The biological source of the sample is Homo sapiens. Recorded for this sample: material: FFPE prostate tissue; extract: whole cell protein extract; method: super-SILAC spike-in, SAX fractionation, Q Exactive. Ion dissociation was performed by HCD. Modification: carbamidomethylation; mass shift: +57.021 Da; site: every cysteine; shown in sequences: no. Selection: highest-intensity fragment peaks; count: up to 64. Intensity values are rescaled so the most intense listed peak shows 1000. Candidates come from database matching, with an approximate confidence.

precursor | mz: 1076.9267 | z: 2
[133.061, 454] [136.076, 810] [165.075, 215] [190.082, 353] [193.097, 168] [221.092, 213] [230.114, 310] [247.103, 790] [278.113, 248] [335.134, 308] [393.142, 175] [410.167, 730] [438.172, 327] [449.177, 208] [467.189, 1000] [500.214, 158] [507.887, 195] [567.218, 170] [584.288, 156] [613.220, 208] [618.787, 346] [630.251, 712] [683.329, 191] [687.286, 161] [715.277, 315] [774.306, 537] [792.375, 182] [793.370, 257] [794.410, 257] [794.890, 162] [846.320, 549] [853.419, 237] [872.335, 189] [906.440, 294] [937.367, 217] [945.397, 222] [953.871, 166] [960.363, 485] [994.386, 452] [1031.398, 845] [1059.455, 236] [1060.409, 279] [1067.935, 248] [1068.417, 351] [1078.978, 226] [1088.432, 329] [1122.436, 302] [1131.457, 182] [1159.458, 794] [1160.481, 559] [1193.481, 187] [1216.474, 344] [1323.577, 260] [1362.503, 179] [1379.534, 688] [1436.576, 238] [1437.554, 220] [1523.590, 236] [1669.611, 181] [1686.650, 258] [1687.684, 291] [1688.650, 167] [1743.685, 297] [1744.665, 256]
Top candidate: GGAN(deam)HGGYMNAGAGYGSYGYGGN
Est. probability: 0.99
Modified residues: deamidation on N4
Chemical formula: C91H121N27O33S
Calculated monoisotopic mass: 2151.8341 Da
Bond coverage: 16 of 22
Protein match: Interleukin enhancer-binding factor 3 (ILF3, Q12906)
Precursor neutral mass: 2151.839 Da
Stretches of unproven order: G1-H5, G6-Y8
Interpreted peaks: {"467.189": "y5", "1031.398": "b11", "136.076": "imm. Y", "1159.458": "b13", "247.103": "y3", "410.167": "y4", "630.251": "y6", "1379.534": "b15", "846.320": "b9", "774.306": "y8", "960.363": "b10", "133.061": "y1", "994.386": "y10", "190.082": "y2", "1068.417": "p-NH3^2", "1216.474": "b14", "1088.432": "b12", "438.172": "b5", "715.277": "b8", "335.134": "internal GYGG", "1122.436": "y12", "1743.685": "b19", "1686.650": "b18", "278.113": "internal GGY", "1436.576": "b16", "1523.590": "b17", "937.367": "y9", "221.092": "internal GY", "613.220": "y6-NH3", "872.335": "b19^2", "1193.481": "y13", "1131.457": "a13", "1669.611": "b18-NH3", "1362.503": "b15-NH3", "393.142": "y4-NH3", "193.097": "internal GY-CO", "953.871": "b20^2", "687.286": "a8"}